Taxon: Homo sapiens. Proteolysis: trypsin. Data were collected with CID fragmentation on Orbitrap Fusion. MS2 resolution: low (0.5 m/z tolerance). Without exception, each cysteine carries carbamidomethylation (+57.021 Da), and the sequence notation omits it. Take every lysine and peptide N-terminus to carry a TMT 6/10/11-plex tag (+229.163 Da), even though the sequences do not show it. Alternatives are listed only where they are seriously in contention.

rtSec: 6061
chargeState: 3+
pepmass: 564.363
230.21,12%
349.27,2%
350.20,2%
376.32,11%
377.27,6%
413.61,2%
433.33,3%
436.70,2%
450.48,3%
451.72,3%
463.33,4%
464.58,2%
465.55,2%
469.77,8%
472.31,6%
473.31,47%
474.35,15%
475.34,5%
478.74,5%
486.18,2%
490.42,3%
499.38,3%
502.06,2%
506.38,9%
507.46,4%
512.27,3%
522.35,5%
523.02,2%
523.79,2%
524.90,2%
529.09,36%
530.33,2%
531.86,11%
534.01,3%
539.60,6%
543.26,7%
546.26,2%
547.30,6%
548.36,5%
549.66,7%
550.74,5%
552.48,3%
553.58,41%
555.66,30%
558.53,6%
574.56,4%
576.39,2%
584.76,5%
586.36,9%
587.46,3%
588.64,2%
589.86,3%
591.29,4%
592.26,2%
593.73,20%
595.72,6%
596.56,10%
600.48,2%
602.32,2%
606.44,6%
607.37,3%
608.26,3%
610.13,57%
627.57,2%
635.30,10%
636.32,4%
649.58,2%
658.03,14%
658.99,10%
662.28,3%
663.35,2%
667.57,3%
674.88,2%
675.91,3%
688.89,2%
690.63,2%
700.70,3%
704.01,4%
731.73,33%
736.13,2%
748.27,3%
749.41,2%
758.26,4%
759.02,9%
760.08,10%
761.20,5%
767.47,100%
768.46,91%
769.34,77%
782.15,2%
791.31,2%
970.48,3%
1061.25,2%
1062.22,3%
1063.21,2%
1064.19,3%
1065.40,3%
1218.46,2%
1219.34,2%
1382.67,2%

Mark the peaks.
* 376.32 = y1 +K
* 473.31 = y2 +P
* 586.36 = y3 +I
* 472.31 = y4^2 +K
* 529.09 = y5^2 +L
* 593.73 = y6^2 +E
* 658.03 = y7^2 +E
* 506.38 = b2 +FE
* 635.30 = b3 +E
* 553.58 = b5^2 +LK
* 610.13 = b6^2 +I
* 349.27 = a1
* 474.35 = y2 iso1
* 507.46 = b2 iso1
* 587.46 = y3 iso1
* 636.32 = b3 iso1

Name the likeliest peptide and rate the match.
FEELKIPK (99%)